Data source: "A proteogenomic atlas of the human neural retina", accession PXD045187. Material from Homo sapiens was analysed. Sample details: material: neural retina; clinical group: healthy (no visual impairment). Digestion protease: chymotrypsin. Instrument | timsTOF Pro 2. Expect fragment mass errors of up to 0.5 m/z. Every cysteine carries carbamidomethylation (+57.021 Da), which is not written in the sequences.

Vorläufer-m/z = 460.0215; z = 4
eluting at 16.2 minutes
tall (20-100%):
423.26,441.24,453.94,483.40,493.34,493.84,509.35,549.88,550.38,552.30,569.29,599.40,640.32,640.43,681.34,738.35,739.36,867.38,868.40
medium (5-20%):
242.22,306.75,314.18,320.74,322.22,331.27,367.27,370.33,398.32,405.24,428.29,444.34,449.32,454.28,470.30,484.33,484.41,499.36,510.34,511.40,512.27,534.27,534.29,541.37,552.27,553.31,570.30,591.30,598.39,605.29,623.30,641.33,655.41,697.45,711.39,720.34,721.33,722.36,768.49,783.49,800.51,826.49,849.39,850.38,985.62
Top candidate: [-17.0265]-QSKNAGAVIGKGGKNIKAL (prob. 0.99)
Precursor mass error: -0.7 ppm
Matched intensity: 38%
Bonds covered: 8 of 18
Protein: Heterogeneous nuclear ribonucleoprotein K (HNRNPK, P61978)
Residues whose order the peaks leave open: Q1-N4, A5-G6, G10-K11, G12-N15, K17-L19
Identified fragments: 331.27 -> y3; 444.34 -> y4; 800.51 -> y8; 985.62 -> y10; 493.34 -> y10^2; 549.88 -> y11^2; 367.27 -> y11^3; 599.40 -> y12^2; 441.24 -> b4; 569.29 -> b6; 640.32 -> b7; 320.74 -> b7^2; 370.33 -> b8^2; 697.45 -> b15^2; 314.18 -> y3-NH3; 783.49 -> y8-NH3; 423.26 -> b4-H2O; 552.30 -> b6-NH3; 623.30 -> b7-NH3; 711.39 -> a8; 553.31 -> b6-NH3+i; 570.30 -> b6+i